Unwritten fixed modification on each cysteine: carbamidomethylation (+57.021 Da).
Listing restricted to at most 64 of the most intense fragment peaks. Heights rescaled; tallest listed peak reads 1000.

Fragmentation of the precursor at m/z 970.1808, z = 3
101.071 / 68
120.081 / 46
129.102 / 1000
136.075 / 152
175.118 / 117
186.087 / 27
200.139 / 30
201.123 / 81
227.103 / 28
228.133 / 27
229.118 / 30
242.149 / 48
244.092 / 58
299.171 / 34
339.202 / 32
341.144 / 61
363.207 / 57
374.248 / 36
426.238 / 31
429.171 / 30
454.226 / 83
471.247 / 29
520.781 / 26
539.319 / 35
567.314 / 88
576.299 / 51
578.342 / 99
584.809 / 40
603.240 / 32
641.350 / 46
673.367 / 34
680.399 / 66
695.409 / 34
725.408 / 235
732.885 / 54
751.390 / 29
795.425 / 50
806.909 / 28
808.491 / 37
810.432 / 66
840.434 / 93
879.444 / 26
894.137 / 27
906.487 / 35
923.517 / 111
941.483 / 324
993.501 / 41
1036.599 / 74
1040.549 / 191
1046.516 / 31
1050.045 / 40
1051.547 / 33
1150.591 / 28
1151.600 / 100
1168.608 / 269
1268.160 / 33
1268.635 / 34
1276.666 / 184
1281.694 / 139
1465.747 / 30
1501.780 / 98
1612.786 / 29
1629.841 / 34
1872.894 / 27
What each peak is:
y1	175.118
y3	374.248
y5	578.342
y6	725.408
y6^2+	363.207
y7	840.434
y8	941.483
y8^2+	471.247
y9	1040.549
y9^2+	520.781
y10	1168.608
y10^2+	584.809
y11	1281.694
y11^2+	641.350
y13	1501.780
y13^2+	751.390
y14	1629.841
y15^2+	879.444
y17^2+	993.501
y18^2+	1050.045
y22^2+	1276.666
y23^3+	894.137
b2	229.118
b7	810.432
b8	923.517
b9	1036.599
b13^2+	732.885
y10-H2O	1150.591
y10-NH3^2+	576.299
y14-NH3^2+	806.909
b3-H2O	339.202
b8-NH3	906.487
b10-H2O^2+	567.314
a2	201.123
internal-QG	186.087
internal-AK	200.139
internal-PE	227.103
internal-NL	228.133
internal-IQ	242.149
internal-EN	244.092
internal-PEN	341.144
internal-DQQG	429.171
internal-PENL	454.226
internal-PENLLI	680.399
Q immonium	101.071
F immonium	120.081
Y immonium	136.075
Candidates, best first:
1) DLKPENLLIDQQGYIQVTDFGFAKR | 50%
2) DLKPENLLIDQQGYLQVTDFGFAKR | 50%
Observed mass: 2907.521 Da

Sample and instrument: The sample under study is from Homo sapiens. Conditions of this sample: material: ejaculated spermatozoa. The digestion used trypsin. The spectra were recorded with HCD fragmentation.